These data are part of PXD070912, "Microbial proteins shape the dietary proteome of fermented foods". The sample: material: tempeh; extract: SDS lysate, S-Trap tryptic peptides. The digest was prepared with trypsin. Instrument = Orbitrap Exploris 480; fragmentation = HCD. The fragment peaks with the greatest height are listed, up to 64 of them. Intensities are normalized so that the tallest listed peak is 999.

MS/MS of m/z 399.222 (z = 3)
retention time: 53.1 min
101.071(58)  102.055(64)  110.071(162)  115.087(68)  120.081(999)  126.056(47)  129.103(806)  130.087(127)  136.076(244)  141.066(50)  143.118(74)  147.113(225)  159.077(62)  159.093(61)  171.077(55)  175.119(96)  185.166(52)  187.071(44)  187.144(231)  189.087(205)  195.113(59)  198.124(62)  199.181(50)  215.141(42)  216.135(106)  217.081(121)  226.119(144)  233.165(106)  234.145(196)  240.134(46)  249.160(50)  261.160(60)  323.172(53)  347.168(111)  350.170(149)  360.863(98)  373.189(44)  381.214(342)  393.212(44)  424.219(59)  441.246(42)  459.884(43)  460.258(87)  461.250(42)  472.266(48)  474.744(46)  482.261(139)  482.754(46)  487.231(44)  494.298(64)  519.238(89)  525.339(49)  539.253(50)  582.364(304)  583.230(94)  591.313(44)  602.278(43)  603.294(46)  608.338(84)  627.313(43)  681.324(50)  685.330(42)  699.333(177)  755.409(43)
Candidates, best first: {"SKPQFNIFSK": "99%"}
Calculated monoisotopic mass: 1194.6397 Da
Share of listed intensity explained: 46%
Cleavages seen: 7 of 9
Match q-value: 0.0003
Neutral mass: 1194.644 Da
Specificity: one end was not made by the enzyme
Stretches of unproven order: S1-K2, P3-Q4
Fragment annotation: [(120.081, "immonium F"), (129.103, "y1-H2O"), (381.214, "y3"), (147.113, "y1"), (234.145, "y2"), (130.087, "y1-NH3"), (216.135, "b2"), (608.338, "y5"), (494.298, "y4"), (198.124, "b2-H2O"), (424.219, "b4-NH3"), (101.071, "immonium Q"), (373.189, "internal PQF"), (591.313, "y5-NH3"), (487.231, "internal PQFN"), (755.409, "y6"), (441.246, "b4"), (685.330, "b6-NH3")]